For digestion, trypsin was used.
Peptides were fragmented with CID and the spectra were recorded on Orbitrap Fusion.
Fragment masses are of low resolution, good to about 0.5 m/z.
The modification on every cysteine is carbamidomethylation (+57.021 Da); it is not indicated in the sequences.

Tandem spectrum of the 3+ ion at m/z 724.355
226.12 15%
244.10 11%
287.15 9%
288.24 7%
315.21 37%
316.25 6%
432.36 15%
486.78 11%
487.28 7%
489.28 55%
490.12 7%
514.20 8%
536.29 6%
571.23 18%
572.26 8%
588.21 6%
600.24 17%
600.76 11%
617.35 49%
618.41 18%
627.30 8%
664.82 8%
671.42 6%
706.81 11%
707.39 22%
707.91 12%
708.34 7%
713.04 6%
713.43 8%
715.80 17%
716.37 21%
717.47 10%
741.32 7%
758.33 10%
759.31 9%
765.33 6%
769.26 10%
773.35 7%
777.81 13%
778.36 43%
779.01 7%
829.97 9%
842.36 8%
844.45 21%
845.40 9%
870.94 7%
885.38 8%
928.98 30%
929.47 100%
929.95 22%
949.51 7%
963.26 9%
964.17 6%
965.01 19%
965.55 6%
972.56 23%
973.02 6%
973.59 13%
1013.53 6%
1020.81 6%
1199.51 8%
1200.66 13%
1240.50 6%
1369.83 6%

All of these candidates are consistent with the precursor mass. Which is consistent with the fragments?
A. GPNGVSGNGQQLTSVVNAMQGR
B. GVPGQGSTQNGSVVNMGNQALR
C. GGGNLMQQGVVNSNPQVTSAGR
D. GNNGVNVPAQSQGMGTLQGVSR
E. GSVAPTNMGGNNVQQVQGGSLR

E. Count of matched b and y ions: 3 for A, 3 for B, 2 for C, 1 for D and 20 for E.

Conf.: near certain
Explained peaks: b(3)-18 (226.12), b(3) (244.10), a(4) (287.15), b(4) (315.21), y(4) (432.36), y(9)^2 (486.78), y(5) (489.28), y(5) iso1 (490.12), y(10)^2 (536.29), b(13)^2 (600.76), y(6) (617.35), y(6) iso1 (618.41), b(7) (627.30), y(14)^2 (707.39), y(7) (716.37), y(7) iso1 (717.47), b(8)-17 (741.32), b(8) (758.33), y(15)^2 (773.35), b(16)^2 (778.36), y(16)^2 (829.97), y(8) (844.45), y(8) iso1 (845.40), y(18)^2 (928.98), y(9) (972.56), b(13) (1199.51)